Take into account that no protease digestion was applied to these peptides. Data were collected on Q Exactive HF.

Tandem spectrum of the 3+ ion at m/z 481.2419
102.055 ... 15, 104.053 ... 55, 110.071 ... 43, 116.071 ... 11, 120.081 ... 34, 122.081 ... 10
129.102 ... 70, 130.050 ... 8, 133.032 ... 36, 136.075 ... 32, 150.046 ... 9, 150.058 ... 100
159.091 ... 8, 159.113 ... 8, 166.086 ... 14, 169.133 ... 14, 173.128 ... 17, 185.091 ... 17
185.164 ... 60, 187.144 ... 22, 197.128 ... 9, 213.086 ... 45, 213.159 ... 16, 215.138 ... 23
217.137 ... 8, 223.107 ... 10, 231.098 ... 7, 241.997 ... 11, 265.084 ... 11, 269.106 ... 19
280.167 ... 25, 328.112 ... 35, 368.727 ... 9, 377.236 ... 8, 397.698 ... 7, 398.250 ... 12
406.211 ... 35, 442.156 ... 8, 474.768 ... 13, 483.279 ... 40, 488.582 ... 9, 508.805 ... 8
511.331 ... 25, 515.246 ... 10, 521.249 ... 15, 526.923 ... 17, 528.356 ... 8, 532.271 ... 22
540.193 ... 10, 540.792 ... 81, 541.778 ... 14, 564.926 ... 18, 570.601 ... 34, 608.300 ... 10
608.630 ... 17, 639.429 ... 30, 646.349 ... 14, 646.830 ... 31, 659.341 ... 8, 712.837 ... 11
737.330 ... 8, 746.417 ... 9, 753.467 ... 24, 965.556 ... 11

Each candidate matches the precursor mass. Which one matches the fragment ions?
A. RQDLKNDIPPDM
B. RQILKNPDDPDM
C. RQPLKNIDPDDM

RQILKNPDDPDM, option B. Counting the matched b and y ions gives 4 for A, 11 for B and 5 for C.

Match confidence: 99%
Peak identities: 104.053 -> imm(M), 150.058 -> y1, 265.084 -> y2, 328.112 -> int(PDD), 368.727 -> b6-NH3^2, 377.236 -> b6^2, 398.250 -> b3, 442.156 -> int(NPDD), 474.768 -> b8-NH3^2, 483.279 -> b8^2, 511.331 -> b4, 532.271 -> b9-NH3^2, 540.193 -> int(PDDPD), 540.792 -> b9^2, 639.429 -> b5, 646.830 -> b11^2, 753.467 -> b6, 965.556 -> b8